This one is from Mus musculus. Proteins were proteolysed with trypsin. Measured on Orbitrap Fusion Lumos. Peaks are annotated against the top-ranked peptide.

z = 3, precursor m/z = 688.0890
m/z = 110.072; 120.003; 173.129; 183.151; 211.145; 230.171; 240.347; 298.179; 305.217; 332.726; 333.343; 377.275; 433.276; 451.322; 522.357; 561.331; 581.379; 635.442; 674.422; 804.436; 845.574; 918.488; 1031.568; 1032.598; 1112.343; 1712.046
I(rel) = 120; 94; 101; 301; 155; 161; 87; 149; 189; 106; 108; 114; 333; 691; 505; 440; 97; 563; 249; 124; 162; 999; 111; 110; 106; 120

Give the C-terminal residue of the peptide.
It is lysine (K).

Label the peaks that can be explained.
m/z 451.322: y_1
m/z 522.357: y_2
m/z 635.442: y_3
m/z 845.574: y_5
m/z 433.276: b_1
m/z 561.331: b_2
m/z 674.422: b_3
m/z 918.488: b_5
m/z 1031.568: b_6
m/z 183.151: int. PI-CO
m/z 211.145: int. PI
m/z 298.179: int. SPI
m/z 305.217: cleaved tag

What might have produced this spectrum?
(tmtpro)-QQLEDIVSPILAK(tmtpro) (confidence 0.99)

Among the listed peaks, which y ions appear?
y1, y2, y3 and y5.

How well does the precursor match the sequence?
From the calculated m/z, 688.0850, an error of +5.9 ppm follows.

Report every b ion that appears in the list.
b1, b2, b3, b5 and b6.

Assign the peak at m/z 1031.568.
The peak at m/z 1031.568 comes from b_6, that is, the first 6 residues (QQLEDI), charge 1+.